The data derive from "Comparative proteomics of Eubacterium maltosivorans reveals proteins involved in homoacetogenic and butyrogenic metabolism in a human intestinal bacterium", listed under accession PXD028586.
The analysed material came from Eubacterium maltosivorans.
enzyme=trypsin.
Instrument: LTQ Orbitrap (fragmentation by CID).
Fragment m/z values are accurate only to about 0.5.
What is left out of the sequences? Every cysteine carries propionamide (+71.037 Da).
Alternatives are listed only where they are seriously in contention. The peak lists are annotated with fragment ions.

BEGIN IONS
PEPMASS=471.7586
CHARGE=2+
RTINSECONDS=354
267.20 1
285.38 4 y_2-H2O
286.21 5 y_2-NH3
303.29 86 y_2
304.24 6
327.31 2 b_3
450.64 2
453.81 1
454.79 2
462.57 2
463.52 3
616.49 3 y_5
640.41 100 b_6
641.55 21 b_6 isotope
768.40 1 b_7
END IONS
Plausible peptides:
  LGRPTDQR, probability 90%
Mods: none
Molecular formula: C38H67N15O13
Calculated mass: 941.5043 Da
Matched intensity: 92%
Cleavages seen: 3 of 7
Protein: Large ribosomal subunit protein bL17 (rplQ, A0A4P9C891)
Position in protein: 7-14
Organism: Eubacterium maltosivorans
Neutral mass: 941.503 Da
Residues the ladder does not order: L1-R3, P4-D6